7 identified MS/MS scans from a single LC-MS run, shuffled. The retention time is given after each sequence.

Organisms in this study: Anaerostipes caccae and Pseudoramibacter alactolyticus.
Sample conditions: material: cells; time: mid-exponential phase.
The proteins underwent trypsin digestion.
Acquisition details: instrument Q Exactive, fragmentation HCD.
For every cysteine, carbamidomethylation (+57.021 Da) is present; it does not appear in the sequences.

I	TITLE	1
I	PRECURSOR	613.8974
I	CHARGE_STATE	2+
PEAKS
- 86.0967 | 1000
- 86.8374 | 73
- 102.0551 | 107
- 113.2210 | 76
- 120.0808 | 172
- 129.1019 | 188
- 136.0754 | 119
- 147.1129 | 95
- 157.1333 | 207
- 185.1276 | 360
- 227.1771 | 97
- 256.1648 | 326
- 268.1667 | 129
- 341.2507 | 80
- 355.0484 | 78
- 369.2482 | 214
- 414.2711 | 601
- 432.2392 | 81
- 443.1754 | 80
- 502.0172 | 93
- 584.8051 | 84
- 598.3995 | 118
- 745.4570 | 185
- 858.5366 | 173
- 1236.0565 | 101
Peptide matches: {"LAALLFAIPAVK": 0.99}
Matched peaks:
ion	m/z
y1 +K	147.1129
y4 +PAV	414.2711
y6 +AI	598.3995
y7 +F	745.4570
y8 +L	858.5366
b2 +LA	185.1276
b3 +A	256.1648
b4 +L	369.2482
y1-H2O	129.1019
a2	157.1333
a4	341.2507
PAV internal	268.1667
imm. L/I	86.0967
imm. F	120.0808
RT: 57.7 min

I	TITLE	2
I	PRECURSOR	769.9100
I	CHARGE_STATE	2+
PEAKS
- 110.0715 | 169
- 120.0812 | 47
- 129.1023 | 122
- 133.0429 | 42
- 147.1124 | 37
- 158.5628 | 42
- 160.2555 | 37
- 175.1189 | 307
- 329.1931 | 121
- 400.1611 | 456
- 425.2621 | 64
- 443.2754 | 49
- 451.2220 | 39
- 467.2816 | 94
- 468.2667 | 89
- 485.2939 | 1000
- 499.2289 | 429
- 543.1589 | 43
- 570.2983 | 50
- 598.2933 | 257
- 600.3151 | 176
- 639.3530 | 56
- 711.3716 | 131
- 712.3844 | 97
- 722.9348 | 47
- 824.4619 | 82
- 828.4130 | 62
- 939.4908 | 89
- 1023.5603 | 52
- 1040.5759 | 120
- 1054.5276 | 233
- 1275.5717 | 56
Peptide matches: {"DFHVVILDDPGRR": 0.99}
Matched peaks:
ion	m/z
y1 +R	175.1189
y4 +PGR	485.2939
y5 +D	600.3151
y9	1040.5759
y12^2 +FHV	712.3844
b3 +DFH	400.1611
b4 +V	499.2289
b5 +V	598.2933
b6 +I	711.3716
b7 +L	824.4619
b8 +D	939.4908
b9 +D	1054.5276
y4-H2O	467.2816
y4-NH3	468.2667
y9-NH3	1023.5603
a5	570.2983
imm. H	110.0715
imm. F	120.0812
RT: 33.3 min

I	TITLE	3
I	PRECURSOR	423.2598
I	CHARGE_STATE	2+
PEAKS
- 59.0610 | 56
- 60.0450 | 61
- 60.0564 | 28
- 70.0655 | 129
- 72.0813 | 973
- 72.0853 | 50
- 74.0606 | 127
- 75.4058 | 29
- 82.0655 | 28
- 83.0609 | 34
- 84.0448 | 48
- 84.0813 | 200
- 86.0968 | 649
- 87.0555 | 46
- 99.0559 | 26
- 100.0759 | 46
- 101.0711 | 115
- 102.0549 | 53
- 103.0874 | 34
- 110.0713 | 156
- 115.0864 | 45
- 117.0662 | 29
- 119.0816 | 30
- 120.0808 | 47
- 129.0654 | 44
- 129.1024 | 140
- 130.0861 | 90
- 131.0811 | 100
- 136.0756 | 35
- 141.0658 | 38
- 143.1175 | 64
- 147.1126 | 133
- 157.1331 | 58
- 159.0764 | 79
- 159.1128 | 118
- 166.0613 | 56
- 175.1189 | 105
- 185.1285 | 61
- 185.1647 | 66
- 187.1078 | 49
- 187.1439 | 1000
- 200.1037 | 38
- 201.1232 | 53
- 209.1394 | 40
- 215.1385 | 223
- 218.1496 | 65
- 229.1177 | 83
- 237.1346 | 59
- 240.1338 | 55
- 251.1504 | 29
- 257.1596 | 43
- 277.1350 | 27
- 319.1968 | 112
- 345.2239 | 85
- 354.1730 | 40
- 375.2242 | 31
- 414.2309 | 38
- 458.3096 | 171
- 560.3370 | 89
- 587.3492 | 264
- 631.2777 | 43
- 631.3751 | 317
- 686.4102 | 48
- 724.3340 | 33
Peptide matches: {"TLAGALTAK": 0.99}
Matched peaks:
ion	m/z
y1 +K	147.1126
y2 +A	218.1496
y3 +T	319.1968
y6 +GAL	560.3370
y7 +A	631.3751
b2 +TL	215.1385
b5 +AGA	414.2309
y1-H2O	129.1024
y1-NH3	130.0861
y2-NH3	201.1232
a1	74.0606
a2	187.1439
AGA internal	200.1037
imm. K-NH3	84.0813
imm. L/I	86.0968
RT: 20.3 min

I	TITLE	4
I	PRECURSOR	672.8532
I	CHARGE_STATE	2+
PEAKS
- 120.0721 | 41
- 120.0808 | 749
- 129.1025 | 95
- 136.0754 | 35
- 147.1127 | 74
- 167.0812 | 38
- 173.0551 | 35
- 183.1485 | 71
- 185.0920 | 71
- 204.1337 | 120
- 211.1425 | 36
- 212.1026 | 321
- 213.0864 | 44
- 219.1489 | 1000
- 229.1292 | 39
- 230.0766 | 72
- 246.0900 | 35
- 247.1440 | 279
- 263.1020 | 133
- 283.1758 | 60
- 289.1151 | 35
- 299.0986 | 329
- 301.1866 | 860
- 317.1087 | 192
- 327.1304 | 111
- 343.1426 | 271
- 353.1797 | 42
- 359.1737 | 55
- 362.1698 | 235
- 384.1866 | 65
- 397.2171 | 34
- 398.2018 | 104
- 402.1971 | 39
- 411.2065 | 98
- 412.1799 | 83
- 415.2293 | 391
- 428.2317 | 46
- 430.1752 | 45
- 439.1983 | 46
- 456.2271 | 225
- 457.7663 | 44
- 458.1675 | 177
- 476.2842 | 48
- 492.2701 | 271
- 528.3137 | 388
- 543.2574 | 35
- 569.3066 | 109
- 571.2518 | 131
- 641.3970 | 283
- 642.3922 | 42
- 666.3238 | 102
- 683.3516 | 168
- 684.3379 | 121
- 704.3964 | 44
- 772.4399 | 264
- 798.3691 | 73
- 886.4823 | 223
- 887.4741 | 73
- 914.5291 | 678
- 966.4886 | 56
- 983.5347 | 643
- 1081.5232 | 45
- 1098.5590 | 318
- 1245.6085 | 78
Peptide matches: {"VFDPNMILNPGK": 0.99}
Matched peaks:
ion	m/z
y1 +K	147.1127
y2 +G	204.1337
y3 +P	301.1866
y4 +N	415.2293
y5 +L	528.3137
y6 +I	641.3970
y7 +M	772.4399
y8 +N	886.4823
y9 +P	983.5347
y9^2	492.2701
y10 +D	1098.5590
b2 +VF	247.1440
b3 +D	362.1698
y1-H2O	129.1025
y3-H2O	283.1758
y4-H2O	397.2171
y4-NH3	398.2018
y10-NH3	1081.5232
a2	219.1489
DP-CO internal	185.0920
PN internal	212.1026
DP internal	213.0864
NM internal	246.0900
FD internal	263.1020
DPN internal	327.1304
PNM internal	343.1426
NMI internal	359.1737
PNMI internal	456.2271
DPNM internal	458.1675
PNMIL internal	569.3066
PNMILN internal	683.3516
imm. F	120.0808
RT: 41.9 min

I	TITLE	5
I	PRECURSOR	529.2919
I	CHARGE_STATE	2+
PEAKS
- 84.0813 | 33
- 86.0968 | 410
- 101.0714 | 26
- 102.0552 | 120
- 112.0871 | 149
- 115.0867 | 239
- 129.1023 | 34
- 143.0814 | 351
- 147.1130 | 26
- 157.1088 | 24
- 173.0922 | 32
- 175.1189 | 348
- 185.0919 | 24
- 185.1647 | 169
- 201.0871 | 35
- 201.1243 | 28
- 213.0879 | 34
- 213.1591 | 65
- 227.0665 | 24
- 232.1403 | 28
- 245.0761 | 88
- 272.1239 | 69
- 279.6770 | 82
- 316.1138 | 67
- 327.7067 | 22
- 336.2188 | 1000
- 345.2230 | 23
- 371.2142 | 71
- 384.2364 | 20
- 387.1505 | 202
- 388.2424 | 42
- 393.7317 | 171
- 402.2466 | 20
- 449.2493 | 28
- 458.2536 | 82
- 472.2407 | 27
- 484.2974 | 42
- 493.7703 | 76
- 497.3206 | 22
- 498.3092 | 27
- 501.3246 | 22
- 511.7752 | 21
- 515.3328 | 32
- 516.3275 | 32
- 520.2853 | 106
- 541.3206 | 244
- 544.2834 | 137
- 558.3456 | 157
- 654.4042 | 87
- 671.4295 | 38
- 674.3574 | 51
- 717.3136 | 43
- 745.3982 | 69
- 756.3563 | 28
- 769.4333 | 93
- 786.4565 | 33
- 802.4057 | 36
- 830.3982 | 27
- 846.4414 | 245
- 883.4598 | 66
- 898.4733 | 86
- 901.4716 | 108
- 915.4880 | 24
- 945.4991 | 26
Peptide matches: {"AAEDIGLGRR": 0.99}
Matched peaks:
ion	m/z
y1 +R	175.1189
y3 +GR	388.2424
y4 +L	501.3246
y5 +G	558.3456
y5^2	279.6770
y6 +I	671.4295
y6^2	336.2188
y7 +D	786.4565
y7^2	393.7317
y8^2 +E	458.2536
y9^2 +A	493.7703
b2 +AA	143.0814
b3 +E	272.1239
b4 +D	387.1505
b9	883.4598
y1-H2O	157.1088
y3-NH3	371.2142
y4-NH3	484.2974
y5-NH3	541.3206
y6-NH3	654.4042
y6-NH3^2	327.7067
y7-NH3	769.4333
y8-NH3	898.4733
y8-H2O^2	449.2493
a2	115.0867
p-H2O^2	520.2853
AE-CO internal	173.0922
AE internal	201.0871
ED-H2O internal	227.0665
ED internal	245.0761
AED internal	316.1138
GLGR internal	384.2364
imm. L/I	86.0968
imm. E	102.0552
imm. R-NH3	112.0871
RT: 17.2 min

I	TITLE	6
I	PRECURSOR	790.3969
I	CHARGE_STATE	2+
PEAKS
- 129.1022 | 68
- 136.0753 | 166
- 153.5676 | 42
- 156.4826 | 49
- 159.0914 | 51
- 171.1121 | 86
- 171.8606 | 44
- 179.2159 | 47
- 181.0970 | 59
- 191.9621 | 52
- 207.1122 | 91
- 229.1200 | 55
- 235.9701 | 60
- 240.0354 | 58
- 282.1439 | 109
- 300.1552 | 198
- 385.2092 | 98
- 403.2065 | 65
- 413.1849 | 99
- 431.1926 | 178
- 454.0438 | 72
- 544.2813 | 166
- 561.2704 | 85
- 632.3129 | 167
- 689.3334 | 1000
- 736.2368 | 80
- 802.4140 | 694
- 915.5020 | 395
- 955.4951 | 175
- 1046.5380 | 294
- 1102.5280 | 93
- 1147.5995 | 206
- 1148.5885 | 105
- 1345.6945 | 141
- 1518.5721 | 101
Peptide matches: {"YAPTTMLIGATNNGR": 0.99}
Matched peaks:
ion	m/z
y5	561.2704
y6 +A	632.3129
y7 +G	689.3334
y8 +I	802.4140
y9 +L	915.5020
y10 +M	1046.5380
y11 +T	1147.5995
y13 +PT	1345.6945
a2	207.1122
IG internal	171.1121
PTT-H2O internal	282.1439
PTT internal	300.1552
PTTML internal	544.2813
imm. Y	136.0753
RT: 33.5 min

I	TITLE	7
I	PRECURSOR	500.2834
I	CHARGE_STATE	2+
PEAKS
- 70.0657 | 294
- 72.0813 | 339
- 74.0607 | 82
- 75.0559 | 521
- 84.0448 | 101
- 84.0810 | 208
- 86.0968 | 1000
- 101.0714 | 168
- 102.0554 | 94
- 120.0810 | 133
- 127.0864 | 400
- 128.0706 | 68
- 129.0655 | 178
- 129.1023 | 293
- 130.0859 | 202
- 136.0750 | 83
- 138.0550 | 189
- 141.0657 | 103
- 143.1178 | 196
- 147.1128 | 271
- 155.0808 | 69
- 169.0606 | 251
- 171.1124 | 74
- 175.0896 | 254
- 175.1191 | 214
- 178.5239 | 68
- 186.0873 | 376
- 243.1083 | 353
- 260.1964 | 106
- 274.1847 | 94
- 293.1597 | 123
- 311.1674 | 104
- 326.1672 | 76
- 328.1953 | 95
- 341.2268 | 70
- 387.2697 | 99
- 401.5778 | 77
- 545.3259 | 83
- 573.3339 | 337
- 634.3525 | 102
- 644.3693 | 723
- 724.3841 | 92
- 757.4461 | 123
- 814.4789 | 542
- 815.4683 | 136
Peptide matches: {"GQGIAGELVR": 0.99}
Matched peaks:
ion	m/z
y1 +R	175.1191
y2 +V	274.1847
y3 +L	387.2697
y5 +GE	573.3339
y6 +A	644.3693
y7 +I	757.4461
y8 +G	814.4789
b2 +GQ	186.0873
b3 +G	243.1083
b2-NH3	169.0606
AG internal	129.0655
GI-CO internal	143.1178
GI internal	171.1124
imm. V	72.0813
imm. E-H2O	84.0448
imm. L/I	86.0968
imm. Q	101.0714
imm. E	102.0554
RT: 25.0 min